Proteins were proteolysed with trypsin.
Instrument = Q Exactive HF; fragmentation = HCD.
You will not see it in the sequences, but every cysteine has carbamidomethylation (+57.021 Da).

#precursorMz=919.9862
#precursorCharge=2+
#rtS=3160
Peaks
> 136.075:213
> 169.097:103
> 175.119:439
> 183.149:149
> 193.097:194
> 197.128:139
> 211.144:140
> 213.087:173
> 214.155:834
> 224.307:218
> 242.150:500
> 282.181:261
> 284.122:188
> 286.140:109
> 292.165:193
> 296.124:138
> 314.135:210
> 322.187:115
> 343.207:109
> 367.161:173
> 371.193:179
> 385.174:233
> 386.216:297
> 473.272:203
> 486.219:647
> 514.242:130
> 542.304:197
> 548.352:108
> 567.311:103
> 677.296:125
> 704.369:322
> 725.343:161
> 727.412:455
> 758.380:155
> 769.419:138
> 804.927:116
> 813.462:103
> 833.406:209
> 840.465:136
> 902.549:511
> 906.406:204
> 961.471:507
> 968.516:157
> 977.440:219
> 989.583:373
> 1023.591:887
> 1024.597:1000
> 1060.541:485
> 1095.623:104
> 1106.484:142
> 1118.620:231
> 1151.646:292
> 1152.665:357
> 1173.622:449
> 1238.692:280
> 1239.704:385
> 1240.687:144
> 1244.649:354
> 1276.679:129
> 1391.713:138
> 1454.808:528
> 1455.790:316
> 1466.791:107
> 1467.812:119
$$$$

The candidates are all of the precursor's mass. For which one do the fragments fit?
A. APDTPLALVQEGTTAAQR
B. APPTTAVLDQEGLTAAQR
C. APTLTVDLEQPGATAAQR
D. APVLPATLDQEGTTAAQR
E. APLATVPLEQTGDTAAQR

It's A: APDTPLALVQEGTTAAQR.

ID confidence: high
Identified fragments: 169.097 b2 | 175.119 y1 | 282.181 int. PLA | 284.122 b3 | 296.124 int. PDT-H2O | 314.135 int. PDT | 367.161 b4-H2O | 385.174 b4 | 704.369 y7 | 769.419 y15-H2O^2 | 833.406 y8 | 961.471 y9 | 1060.541 y10 | 1173.622 y11 | 1244.649 y12 | 1454.808 y14